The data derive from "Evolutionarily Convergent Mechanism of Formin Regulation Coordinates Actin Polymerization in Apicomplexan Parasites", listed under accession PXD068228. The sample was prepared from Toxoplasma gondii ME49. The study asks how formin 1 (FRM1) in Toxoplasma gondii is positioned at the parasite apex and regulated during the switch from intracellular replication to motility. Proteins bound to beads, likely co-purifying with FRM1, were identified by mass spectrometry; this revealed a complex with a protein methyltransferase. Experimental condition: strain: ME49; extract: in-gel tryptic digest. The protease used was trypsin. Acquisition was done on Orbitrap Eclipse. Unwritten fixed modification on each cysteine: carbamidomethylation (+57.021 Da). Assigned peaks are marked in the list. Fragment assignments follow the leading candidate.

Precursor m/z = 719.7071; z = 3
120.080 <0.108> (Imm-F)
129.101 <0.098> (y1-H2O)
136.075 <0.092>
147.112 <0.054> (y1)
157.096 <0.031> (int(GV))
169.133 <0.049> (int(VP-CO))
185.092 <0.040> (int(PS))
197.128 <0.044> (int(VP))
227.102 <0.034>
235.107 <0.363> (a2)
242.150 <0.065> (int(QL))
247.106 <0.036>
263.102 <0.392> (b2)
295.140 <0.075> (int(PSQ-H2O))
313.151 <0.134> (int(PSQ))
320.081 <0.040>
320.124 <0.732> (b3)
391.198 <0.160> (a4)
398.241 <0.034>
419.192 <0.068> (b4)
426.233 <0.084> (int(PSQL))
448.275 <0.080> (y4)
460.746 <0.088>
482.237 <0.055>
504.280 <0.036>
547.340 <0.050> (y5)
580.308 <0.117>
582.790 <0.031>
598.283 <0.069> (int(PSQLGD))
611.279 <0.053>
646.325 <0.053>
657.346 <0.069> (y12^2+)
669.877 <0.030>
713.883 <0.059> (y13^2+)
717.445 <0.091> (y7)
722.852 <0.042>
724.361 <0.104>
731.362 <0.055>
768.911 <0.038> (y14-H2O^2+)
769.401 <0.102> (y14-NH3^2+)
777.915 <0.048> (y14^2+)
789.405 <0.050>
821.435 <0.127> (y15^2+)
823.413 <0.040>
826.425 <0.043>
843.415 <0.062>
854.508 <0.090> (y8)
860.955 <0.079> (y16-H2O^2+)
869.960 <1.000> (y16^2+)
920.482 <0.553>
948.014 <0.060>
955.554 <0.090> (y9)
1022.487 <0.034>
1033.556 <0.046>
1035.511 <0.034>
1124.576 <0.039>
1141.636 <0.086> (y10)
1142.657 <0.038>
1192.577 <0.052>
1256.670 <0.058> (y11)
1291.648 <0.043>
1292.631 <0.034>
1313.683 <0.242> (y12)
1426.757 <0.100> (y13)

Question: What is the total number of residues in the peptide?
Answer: 20 amino acid residues.

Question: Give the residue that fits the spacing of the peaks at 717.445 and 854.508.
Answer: The separation is 137.063, consistent with histidine (H) at residue mass 137.059.

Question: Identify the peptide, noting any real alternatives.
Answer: DFGVPSQLGDWTHGLVSTIK (prob. 0.99)

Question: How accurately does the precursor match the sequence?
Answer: The computed m/z is 719.7040; the error is therefore +4.3 ppm.

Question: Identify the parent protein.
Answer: Sodium/hydrogen exchanger NHE2 (TGME49_299060, A0A125YQE3), residues 552 to 571.

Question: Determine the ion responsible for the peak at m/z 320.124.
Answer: The peak at m/z 320.124 is b3: the first 3 residues (DFG), charge 1+.

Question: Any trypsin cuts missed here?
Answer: None were missed.